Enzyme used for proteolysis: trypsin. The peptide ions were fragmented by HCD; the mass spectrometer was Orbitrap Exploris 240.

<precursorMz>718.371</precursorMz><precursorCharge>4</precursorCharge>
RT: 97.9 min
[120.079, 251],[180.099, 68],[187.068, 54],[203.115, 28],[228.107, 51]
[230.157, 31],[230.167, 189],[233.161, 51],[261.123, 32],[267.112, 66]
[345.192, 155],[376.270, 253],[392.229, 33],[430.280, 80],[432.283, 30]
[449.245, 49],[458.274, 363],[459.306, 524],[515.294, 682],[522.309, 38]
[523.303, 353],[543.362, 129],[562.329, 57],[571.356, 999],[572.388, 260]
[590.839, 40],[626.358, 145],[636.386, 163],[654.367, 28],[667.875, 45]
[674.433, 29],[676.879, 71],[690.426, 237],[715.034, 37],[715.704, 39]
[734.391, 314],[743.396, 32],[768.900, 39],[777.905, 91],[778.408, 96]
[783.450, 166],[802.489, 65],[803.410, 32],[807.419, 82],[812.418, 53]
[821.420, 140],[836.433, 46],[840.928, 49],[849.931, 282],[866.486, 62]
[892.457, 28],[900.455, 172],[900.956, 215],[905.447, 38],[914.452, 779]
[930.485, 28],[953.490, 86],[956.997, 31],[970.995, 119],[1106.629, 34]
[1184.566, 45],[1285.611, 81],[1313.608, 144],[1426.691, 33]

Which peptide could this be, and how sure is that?
1. [TMT6plex]-GLDPERIIGATDSSGELM[Oxidation]FLM[Oxidation]K[TMT6plex] (confidence 99%)

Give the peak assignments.
914.452 (b16^2+); 515.294 (b3); 459.306 (y2-CH4SO); 523.303 (y2); 734.391 (b12^2+); 849.931 (b15^2+); 572.388 (y3-CH4SO); 376.270 (y1); 120.079 (immonium F); 230.167 (tag ion); 783.450 (y4); 636.386 (y3); 626.358 (b10^2+); 821.420 (b14^2+); 970.995 (b17^2+); 778.408 (b13^2+ M+1); 777.905 (b13^2+); 676.879 (b11^2+); 866.486 (y5-CH4SO); 562.329 (b8^2+); 187.068 (int. GE); 812.418 (b14-H2O^2+); 840.928 (b15-H2O^2+); 449.245 (b6^2+); 667.875 (b11-H2O^2+); 590.839 (b9^2+); 768.900 (b13-H2O^2+); 905.447 (b16-H2O^2+); 1106.629 (b8-NH3); 392.229 (y4^2+); 261.123 (int. LM[Oxidation]); 930.485 (y5)

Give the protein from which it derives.
Chromobox protein homolog 3 (Cbx3, P23198), residues 120 to 141.

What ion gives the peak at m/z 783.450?
m/z 783.450 = y4; the last 4 residues (FLMK), charge 1+.